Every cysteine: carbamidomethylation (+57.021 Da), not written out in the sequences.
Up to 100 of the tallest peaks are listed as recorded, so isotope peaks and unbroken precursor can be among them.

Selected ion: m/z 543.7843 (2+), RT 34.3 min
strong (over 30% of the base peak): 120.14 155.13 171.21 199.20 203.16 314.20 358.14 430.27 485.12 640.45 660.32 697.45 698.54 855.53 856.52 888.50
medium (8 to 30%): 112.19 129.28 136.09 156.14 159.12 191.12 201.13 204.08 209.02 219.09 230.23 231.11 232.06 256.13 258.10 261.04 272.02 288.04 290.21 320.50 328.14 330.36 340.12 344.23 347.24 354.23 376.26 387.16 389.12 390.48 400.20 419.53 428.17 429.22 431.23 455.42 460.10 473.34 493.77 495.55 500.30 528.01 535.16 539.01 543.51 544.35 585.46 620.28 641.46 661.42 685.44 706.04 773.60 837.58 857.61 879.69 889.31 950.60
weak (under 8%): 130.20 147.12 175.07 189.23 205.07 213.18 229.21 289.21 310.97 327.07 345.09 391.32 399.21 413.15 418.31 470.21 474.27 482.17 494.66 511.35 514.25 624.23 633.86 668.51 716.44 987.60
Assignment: VVDLCAAPGGK
Certainty: 99%
Elemental formula: C46H79N13O15S
Calculated monoisotopic mass: 1085.5539 Da
Mass error: +0.1 ppm
Backbone bonds with an ion: 9 of 10
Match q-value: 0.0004
Neutral mass: 1085.554 Da
Order not fixed by the main ion series: none
Peak labels: a2 at 171.21 | y4 at 358.14 | y9 at 888.50 | b3 at 314.20 | b2 at 199.20 | y7 at 660.32 | y6 at 500.30 | y5 at 429.22 | y9 M+1 at 889.31 | y3 at 261.04 | y7 M+1 at 661.42 | y1 at 147.12 | y10 at 987.60 | a4 at 399.21

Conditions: Organism: Methylorubrum extorquens PA1. The proteins were cleaved with trypsin. Instrument: Orbitrap Fusion (fragmentation by HCD). Low-resolution MS/MS; allow 0.5 m/z on fragment masses.